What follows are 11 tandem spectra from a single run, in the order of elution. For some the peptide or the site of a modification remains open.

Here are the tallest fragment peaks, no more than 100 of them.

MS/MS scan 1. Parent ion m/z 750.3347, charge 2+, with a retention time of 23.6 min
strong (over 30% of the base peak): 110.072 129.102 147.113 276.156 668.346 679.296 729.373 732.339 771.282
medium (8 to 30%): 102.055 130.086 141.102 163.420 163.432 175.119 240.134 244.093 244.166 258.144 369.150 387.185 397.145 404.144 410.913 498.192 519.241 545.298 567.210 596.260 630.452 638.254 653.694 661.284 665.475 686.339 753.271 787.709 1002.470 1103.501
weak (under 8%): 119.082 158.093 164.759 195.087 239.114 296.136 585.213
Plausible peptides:
1) SN[Deamidated]GHTSADPLNEEK - 85%
Modifications: deamidation on N2
Elemental formula: C60H94N18O27
Precursor error: +0.8 ppm
Intensity explained: 55%
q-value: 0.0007
Observed mass: 1498.655 Da
Order not shown by the fragments: S1-H4, S6-D8, P9-L10, N11-E12
Fragment matches:
mz,ion
147.113,y1
276.156,y2
519.241,y4
729.373,y6
1002.470,y9
1103.501,y10
397.145,b4
498.192,b5
771.282,b8
129.102,y1-H2O
130.086,y1-NH3
258.144,y2-H2O
387.185,y3-H2O
567.210,b6-H2O
638.254,b7-H2O
753.271,b8-H2O
369.150,a4
195.087,GH internal
239.114,HT internal
244.093,NE internal
296.136,GHT internal
102.055,imm. E
110.072,imm. H

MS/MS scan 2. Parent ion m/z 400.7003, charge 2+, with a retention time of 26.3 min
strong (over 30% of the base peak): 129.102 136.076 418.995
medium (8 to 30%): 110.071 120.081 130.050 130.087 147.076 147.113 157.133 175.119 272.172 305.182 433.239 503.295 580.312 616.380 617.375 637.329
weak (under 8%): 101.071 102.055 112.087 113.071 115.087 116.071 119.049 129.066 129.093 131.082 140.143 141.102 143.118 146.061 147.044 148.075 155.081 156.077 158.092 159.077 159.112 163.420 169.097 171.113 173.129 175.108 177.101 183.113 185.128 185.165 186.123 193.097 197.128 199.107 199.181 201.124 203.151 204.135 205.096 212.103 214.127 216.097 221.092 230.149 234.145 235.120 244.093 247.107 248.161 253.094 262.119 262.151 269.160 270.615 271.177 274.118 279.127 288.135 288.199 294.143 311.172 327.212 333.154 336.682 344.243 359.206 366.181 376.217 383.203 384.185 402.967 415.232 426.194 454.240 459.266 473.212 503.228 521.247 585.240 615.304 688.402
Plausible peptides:
1) YGFGAGTK - 99%
Modifications: none
Elemental formula: C37H53N9O11
Precursor error: -0.5 ppm
Intensity explained: 41%
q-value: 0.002
Observed mass: 799.386 Da
Order not shown by the fragments: none
Fragment matches:
mz,ion
147.113,y1
248.161,y2
305.182,y3
376.217,y4
433.239,y5
580.312,y6
637.329,y7
221.092,b2
129.102,y1-H2O
130.087,y1-NH3
230.149,y2-H2O
415.232,y5-H2O
193.097,a2
262.119,GFG internal
333.154,GFGA internal
120.081,imm. F
136.076,imm. Y

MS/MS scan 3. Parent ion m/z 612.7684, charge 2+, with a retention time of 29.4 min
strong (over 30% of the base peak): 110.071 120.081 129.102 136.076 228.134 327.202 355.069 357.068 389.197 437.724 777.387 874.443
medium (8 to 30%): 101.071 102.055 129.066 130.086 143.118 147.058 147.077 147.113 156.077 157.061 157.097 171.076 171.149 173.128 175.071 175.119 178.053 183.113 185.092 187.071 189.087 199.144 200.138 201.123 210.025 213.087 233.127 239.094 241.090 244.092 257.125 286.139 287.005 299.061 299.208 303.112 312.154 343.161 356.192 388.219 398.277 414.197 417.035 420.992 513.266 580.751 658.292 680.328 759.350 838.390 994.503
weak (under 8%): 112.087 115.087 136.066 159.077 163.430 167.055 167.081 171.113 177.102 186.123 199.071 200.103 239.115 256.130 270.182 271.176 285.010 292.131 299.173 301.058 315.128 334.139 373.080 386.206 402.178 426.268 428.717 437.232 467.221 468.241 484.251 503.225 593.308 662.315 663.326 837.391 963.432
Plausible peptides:
1) SSSGFTC[+71.0371]QVTH - 90%
Observed mass: 1223.522 Da
Fragment matches:
mz,ion
156.077,y1
257.125,y2
356.192,y3
484.251,y4
658.292,y5
759.350,y6
963.432,y8
175.071,b2
239.115,y2-H2O
467.221,y4-NH3
157.061,b2-H2O
244.092,b3-H2O
147.077,a2
101.071,imm. Q
110.071,imm. H
120.081,imm. F

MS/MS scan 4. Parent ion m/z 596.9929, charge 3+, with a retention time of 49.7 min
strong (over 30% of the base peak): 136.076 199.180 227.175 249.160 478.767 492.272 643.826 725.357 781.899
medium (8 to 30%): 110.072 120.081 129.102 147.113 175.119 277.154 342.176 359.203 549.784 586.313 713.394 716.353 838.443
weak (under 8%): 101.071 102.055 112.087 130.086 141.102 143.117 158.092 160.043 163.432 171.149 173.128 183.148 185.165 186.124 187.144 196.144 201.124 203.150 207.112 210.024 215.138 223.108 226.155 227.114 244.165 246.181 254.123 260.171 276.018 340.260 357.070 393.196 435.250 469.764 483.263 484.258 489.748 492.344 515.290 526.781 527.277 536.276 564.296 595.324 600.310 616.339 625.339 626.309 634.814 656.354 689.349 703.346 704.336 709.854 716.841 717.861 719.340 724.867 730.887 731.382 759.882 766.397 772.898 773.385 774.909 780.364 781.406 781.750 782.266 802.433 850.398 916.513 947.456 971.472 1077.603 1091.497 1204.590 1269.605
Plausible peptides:
1) LLIYS[Formyl]TNSRPTGVPSR - 35%
2) LLIYSTNS[Formyl]RPTGVPSR - 35%
3) LLIYST[Formyl]NSRPTGVPSR - 10%
Same sequence; the site is what is uncertain.
Observed mass: 1787.957 Da
Fragment matches under the best match:
mz,ion
175.119,y1
359.203,y3
515.290,y5
616.339,y6
713.394,y7
435.250,y8++
478.767,y9++
586.313,y11++
643.826,y12++
725.357,y13++
781.899,y14++
838.443,y15++
227.175,b2
340.260,b3
158.092,y1-NH3
342.176,y3-NH3
469.764,y9-H2O++
526.781,y10-H2O++
527.277,y10-NH3++
634.814,y12-H2O++
716.353,y13-H2O++
716.841,y13-NH3++
772.898,y14-H2O++
773.385,y14-NH3++
199.180,a2
249.160,IY-CO internal
277.154,IY internal
112.087,imm. R-NH3
136.076,imm. Y

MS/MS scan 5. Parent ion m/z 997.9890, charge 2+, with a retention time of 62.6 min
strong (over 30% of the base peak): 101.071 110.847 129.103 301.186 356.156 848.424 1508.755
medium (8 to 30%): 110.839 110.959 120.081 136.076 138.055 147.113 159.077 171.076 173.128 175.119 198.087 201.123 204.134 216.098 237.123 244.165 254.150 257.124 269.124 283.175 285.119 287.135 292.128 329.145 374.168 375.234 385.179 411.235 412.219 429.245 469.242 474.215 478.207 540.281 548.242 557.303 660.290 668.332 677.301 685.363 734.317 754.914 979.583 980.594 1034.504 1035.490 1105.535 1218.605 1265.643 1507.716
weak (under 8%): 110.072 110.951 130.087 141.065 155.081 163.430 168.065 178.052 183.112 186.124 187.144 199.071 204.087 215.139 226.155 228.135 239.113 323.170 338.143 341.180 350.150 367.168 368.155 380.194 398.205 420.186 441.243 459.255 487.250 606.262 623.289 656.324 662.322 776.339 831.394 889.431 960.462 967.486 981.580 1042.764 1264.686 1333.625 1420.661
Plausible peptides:
1) ASQSVSSELAWYQQQPGK via the M+1 peak - 99%
Modifications: none
Elemental formula: C87H132N24O30
Intensity explained: 50%
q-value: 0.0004
Observed mass: 1993.963 Da (M+1 peak)
Order not shown by the fragments: A1-S2, V5-E8
Fragment matches:
mz,ion
147.113,y1
204.134,y2
301.186,y3
429.245,y4
557.303,y5
685.363,y6
848.424,y7
1034.504,y8
1105.535,y9
159.077,b2
287.135,b3
374.168,b4
776.339,b8
889.431,b9
960.462,b10
129.103,y1-H2O
130.087,y1-NH3
186.124,y2-H2O
283.175,y3-H2O
411.235,y4-H2O
412.219,y4-NH3
540.281,y5-NH3
668.332,y6-NH3
831.394,y7-NH3
141.065,b2-H2O
269.124,b3-H2O
356.156,b4-H2O
385.179,QQQ internal
420.186,YQQ internal
478.207,WYQ internal
548.242,YQQQ internal
606.262,WYQQ internal
101.071,imm. Q
136.076,imm. Y

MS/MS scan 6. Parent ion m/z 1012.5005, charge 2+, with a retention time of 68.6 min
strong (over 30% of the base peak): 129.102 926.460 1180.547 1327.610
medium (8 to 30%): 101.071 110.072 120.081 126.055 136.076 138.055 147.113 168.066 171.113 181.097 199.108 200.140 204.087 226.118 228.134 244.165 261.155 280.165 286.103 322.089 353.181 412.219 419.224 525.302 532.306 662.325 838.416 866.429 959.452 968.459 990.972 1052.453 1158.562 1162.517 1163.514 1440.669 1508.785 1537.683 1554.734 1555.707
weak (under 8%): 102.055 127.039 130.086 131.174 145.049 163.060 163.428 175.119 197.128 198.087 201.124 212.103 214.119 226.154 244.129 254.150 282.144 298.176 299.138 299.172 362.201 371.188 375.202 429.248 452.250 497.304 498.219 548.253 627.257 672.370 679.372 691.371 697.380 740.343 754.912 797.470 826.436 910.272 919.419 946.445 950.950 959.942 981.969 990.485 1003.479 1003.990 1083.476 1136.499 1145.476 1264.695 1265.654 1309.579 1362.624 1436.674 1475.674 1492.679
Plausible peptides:
1) ATPTVNLFPPSSEELGTNK with a sodium ion in place of a proton (+21.982 Da) (unlocalised) - 90%
Observed mass: 2022.986 Da
Fragment matches:
mz,ion
147.113,y1
261.155,y2
362.201,y3
419.224,y4
532.306,y5
1083.476,y10
1180.547,y11
1327.610,y12
1554.734,y14
926.460,y17++
371.188,b4
697.380,b7
1492.679,b14
129.102,y1-H2O
130.086,y1-NH3
244.129,y2-NH3
1162.517,y11-H2O
1163.514,y11-NH3
1309.579,y12-H2O
968.459,y18-NH3++
353.181,b4-H2O
452.250,b5-H2O
679.372,b7-H2O
826.436,b8-H2O
1475.674,b14-NH3
1003.479,precursor-H2O++
1003.990,precursor-NH3++
280.165,PTV-H2O internal
282.144,PPS internal
298.176,PTV internal
375.202,NLF internal
412.219,PTVN internal
498.219,PPSSE internal
525.302,PTVNL internal
672.370,PTVNLF internal
102.055,imm. E
120.081,imm. F

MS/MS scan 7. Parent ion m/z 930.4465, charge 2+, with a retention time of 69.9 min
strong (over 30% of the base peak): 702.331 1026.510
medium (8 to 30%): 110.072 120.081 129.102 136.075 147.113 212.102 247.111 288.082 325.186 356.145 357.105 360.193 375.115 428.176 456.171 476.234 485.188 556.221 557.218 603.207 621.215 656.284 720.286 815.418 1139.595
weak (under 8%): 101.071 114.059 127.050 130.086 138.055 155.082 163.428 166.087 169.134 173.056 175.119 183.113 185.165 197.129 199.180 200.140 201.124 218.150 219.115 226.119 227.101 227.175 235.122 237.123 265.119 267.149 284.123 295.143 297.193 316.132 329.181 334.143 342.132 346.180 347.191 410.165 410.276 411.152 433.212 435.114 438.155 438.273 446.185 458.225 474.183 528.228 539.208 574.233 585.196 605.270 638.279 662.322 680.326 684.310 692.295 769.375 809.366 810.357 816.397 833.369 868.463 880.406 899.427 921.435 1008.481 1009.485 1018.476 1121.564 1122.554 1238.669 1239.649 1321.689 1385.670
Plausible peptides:
1) N[Deamidated]GDSVM[Oxidation]VLPNIPEEEAK via the M+1 peak - 90%
Modifications: deamidation on N1 and oxidation on M6
Elemental formula: C78H127N19O31S
Intensity explained: 71%
Observed mass: 1858.878 Da (M+1 peak)
Order not shown by the fragments: N1-G2, P9-N10, P12-E13
Fragment matches:
mz,ion
147.113,y1
218.150,y2
347.191,y3
476.234,y4
702.331,y6
815.418,y7
1026.510,y9
1139.595,y10
1238.669,y11
173.056,b2
288.082,b3
375.115,b4
474.183,b5
621.215,b6
720.286,b7
833.369,b8
129.102,y1-H2O
130.086,y1-NH3
200.140,y2-H2O
201.124,y2-NH3
329.181,y3-H2O
458.225,y4-H2O
1009.485,y9-NH3
357.105,b4-H2O
456.171,b5-H2O
557.218,b6-CH4SO
603.207,b6-H2O
656.284,b7-CH4SO
769.375,b8-CH4SO
446.185,a5
692.295,a7
921.435,precursor-NH3++
212.102,PN internal
219.115,VM[Oxidation]-CO internal
227.101,PE internal
247.111,VM[Oxidation] internal
316.132,SVM[Oxidation]-H2O internal
325.186,LPN internal
334.143,SVM[Oxidation] internal
346.180,VM[Oxidation]V internal
356.145,PEE internal
360.193,M[Oxidation]VL internal
433.212,SVM[Oxidation]V internal
438.273,LPNI internal
485.188,PEEE internal
556.221,PEEEA internal
680.326,PNIPEE internal

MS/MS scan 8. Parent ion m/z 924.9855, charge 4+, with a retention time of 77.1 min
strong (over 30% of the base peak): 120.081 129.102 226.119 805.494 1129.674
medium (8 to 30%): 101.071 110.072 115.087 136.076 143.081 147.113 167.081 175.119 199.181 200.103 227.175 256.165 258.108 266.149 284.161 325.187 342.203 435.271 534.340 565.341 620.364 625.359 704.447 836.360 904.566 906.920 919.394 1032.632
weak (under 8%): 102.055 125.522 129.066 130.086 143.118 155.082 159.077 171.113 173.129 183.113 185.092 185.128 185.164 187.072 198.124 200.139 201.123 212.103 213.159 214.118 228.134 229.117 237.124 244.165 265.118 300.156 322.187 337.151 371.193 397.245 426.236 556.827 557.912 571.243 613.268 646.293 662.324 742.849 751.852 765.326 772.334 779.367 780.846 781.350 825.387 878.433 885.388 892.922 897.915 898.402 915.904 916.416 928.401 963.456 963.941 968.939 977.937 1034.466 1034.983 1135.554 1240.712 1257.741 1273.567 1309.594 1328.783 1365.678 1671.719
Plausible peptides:
1) AAGGGQEAALHATC[+71.0371]SM[+15.9949]QPSVLLDAAQPQVTGLVLFR via the M+2 peak - 90%
Observed mass: 3695.913 Da (M+2 peak)
Fragment matches:
mz,ion
175.119,y1
322.187,y2
435.271,y3
534.340,y4
704.447,y6
805.494,y7
904.566,y8
1032.632,y9
1129.674,y10
565.341,y10++
1257.741,y11
1328.783,y12
143.081,b2
200.103,b3
571.243,b7
963.456,b11
1135.554,b13
1309.594,b14
772.334,b16++
1671.719,b17
836.360,b17++
928.401,b19++
977.937,b20++
1034.466,b21++
556.827,y10-NH3++
1240.712,y11-NH3
620.364,y11-H2O++
646.293,b14-H2O++
919.394,b19-H2O++
968.939,b20-H2O++
115.087,a2
129.066,AG internal
143.118,GL-CO internal
159.077,TG internal
167.081,PS-H2O internal
171.113,GL internal
173.129,VT-CO internal
183.113,VT-H2O internal
185.092,PS internal
185.128,AL internal
185.164,VL-CO internal
187.072,DA internal
198.124,QP-CO internal
199.181,LL-CO internal
200.139,QV-CO internal
201.123,VT internal
213.159,VL internal
226.119,QP internal
227.175,LL internal
228.134,QV internal
229.117,LD internal
256.165,AAL internal
258.108,QE internal
266.149,PSV-H2O internal
284.161,PSV internal
300.156,LDA internal
325.187,PQV internal
342.203,LLD internal
371.193,LDAA internal
397.245,PSVL internal
426.236,PQVT internal
625.359,PSVLLD internal
101.071,imm. Q
102.055,imm. E
110.072,imm. H
120.081,imm. F

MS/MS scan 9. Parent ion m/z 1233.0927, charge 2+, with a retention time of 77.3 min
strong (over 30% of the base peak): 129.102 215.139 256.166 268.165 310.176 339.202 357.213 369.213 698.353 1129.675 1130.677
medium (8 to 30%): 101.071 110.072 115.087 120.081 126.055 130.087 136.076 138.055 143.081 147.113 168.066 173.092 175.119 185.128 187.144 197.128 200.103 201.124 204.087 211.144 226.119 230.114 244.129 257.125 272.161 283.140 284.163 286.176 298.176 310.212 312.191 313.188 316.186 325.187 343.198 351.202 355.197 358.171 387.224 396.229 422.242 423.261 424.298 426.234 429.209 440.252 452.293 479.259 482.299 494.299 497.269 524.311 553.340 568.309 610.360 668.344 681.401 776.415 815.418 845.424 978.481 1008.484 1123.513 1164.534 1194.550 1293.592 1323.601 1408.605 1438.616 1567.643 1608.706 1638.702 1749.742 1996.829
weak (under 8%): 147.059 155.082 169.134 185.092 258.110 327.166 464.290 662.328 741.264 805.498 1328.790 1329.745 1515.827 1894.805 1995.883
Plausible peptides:
1) ATLTITGAQAEDEADYFC[+71.0371]ALYK - 90%
Observed mass: 2464.171 Da
Fragment matches:
mz,ion
147.113,y1
310.176,y2
423.261,y3
494.299,y4
668.344,y5
815.418,y6
978.481,y7
1164.534,y9
1293.592,y10
1408.605,y11
1608.706,y13
173.092,b2
286.176,b3
387.224,b4
129.102,y1-H2O
130.087,y1-NH3
155.082,b2-H2O
268.165,b3-H2O
369.213,b4-H2O
482.299,b5-H2O
230.114,TGA internal
257.125,GAQ internal
272.161,ITG internal
298.176,TLT-H2O internal
316.186,TLT internal
343.198,ITGA internal
358.171,TGAQ internal
101.071,imm. Q
120.081,imm. F
136.076,imm. Y

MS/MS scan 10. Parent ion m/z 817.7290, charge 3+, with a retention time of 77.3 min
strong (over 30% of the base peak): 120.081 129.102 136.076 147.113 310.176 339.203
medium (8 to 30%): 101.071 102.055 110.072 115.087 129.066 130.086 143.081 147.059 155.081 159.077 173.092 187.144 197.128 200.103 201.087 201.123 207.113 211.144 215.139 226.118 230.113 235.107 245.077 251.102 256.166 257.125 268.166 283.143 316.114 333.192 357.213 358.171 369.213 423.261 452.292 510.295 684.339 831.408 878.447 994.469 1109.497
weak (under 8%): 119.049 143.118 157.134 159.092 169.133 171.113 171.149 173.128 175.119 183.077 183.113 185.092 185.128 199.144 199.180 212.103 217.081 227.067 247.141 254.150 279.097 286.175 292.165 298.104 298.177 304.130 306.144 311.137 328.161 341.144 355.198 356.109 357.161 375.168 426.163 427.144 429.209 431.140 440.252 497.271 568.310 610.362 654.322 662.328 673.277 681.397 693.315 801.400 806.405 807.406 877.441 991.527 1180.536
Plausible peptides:
1) AALTITGAQANDEADYFC[+71.0371]TLYK via the M+1 peak - 85%
Observed mass: 2450.165 Da (M+1 peak)
Fragment matches:
mz,ion
147.113,y1
310.176,y2
423.261,y3
143.081,b2
256.166,b3
357.213,b4
129.102,y1-H2O
130.086,y1-NH3
292.165,y2-H2O
339.203,b4-H2O
452.292,b5-H2O
610.362,b7-H2O
681.397,b8-H2O
115.087,a2
212.103,TGA-H2O internal
230.113,TGA internal
257.125,GAQ internal
268.166,ALT-H2O internal
286.175,ALT internal
298.104,DEA-H2O internal
316.114,DEA internal
328.161,GAQA internal
358.171,TGAQ internal
426.163,DYF internal
431.140,DEAD internal
101.071,imm. Q
102.055,imm. E
120.081,imm. F
136.076,imm. Y

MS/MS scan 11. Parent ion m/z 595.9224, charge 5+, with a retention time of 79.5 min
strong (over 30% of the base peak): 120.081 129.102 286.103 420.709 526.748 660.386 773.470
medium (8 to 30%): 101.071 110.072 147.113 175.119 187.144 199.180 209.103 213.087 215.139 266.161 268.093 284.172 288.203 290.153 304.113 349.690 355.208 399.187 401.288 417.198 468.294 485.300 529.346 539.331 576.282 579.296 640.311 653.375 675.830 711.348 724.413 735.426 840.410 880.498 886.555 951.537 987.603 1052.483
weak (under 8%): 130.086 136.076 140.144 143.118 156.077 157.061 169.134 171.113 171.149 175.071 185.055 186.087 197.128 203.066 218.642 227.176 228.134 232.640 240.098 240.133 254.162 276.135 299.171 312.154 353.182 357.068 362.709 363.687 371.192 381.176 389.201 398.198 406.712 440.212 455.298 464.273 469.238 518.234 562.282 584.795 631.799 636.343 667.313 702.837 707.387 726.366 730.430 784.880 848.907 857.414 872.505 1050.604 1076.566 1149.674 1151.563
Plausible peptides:
1) RLGHDFNPDVQAAFQKVVAGVANALAHK via the M+2 peak - 98%
Modifications: none
Elemental formula: C133H209N41O37
Intensity explained: 51%
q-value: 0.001
Observed mass: 2974.576 Da (M+2 peak)
Order not shown by the fragments: R1-H4, G20-V21
Fragment matches:
mz,ion
147.113,y1
284.172,y2
355.208,y3
468.294,y4
539.331,y5
653.375,y6
724.413,y7
362.709,y7++
880.498,y9
951.537,y10
1050.604,y11
1149.674,y12
464.273,b4
232.640,b4++
579.296,b5
290.153,b5++
726.366,b6
363.687,b6++
840.410,b7
420.709,b7++
469.238,b8++
1052.483,b9
526.748,b9++
1151.563,b10
576.282,b10++
640.311,b11++
675.830,b12++
711.348,b13++
784.880,b14++
848.907,b15++
129.102,y1-H2O
130.086,y1-NH3
266.161,y2-H2O
636.343,y6-NH3
707.387,y7-NH3
518.234,b9-NH3++
631.799,b11-NH3++
667.313,b12-NH3++
702.837,b13-NH3++
143.118,LG-CO internal
171.113,LG internal
186.087,AN internal
209.103,AH internal
213.087,PD internal
228.134,VQ internal
276.135,FQ internal
299.171,VQA internal
312.154,PDV internal
440.212,PDVQ internal
455.298,QKVV internal
101.071,imm. Q
110.072,imm. H
120.081,imm. F

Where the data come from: In terms of species, the sample is from Sus scrofa domesticus. The peptides come from proteins digested with trypsin. Spectra were acquired on Q Exactive.